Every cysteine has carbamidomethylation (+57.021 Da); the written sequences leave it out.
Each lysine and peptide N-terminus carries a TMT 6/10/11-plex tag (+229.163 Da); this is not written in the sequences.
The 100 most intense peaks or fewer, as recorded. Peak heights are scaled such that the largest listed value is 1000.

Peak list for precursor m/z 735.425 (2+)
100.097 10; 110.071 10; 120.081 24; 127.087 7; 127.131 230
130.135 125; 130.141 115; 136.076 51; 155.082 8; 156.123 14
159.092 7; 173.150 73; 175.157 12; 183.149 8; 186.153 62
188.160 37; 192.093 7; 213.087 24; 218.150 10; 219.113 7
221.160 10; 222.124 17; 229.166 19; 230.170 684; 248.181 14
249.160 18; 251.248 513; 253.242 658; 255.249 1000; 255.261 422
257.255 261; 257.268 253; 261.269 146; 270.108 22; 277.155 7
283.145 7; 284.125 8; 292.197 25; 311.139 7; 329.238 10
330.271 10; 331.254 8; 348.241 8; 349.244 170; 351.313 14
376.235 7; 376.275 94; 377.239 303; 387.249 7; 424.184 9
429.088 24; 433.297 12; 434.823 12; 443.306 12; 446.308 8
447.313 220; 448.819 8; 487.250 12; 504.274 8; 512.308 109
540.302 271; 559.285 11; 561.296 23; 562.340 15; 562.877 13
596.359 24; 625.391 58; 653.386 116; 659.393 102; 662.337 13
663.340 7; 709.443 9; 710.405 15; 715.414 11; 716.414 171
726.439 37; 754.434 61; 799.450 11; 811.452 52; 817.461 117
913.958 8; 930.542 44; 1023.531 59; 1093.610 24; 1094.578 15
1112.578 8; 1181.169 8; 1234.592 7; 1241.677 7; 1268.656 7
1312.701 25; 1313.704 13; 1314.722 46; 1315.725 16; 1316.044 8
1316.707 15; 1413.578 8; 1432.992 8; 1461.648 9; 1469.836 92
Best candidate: FYLTGPDAK (firm, 99%)
Mods: only the fixed ones
Theoretical neutral mass: 1468.8332 Da
Share of listed intensity explained: 45%
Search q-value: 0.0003
Observed mass: 1468.835 Da
Residues whose order the peaks leave open: none
Assignments: 120.081 imm. F; 127.131 reporter; 130.135 reporter; 130.141 reporter; 136.076 imm. Y; 230.170 cleaved tag; 270.108 int(GPD); 284.125 int(PDA); 349.244 a1; 376.275 y1; 377.239 b1; 447.313 y2; 512.308 a2; 540.302 b2; 562.340 y3; 625.391 a3; 653.386 b3; 659.393 y4; 716.414 y5; 726.439 a4; 754.434 b4; 799.450 y6-H2O; 811.452 b5; 817.461 y6; 930.542 y7; 1023.531 b7; 1093.610 y8; 1094.578 b8; 1469.836 precursor

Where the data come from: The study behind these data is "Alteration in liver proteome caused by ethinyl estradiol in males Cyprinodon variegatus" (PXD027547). Species sampled: Cyprinodon variegatus. Recorded for this sample: run type: fraction series; material: liver; sex: male; TMT mix: 5 ethinyl estradiol 100 ng/L pools and 5 solvent control (DMSO) pools; time: 7 days exposure. enzyme=trypsin. MS/MS acquired on LTQ Orbitrap Elite.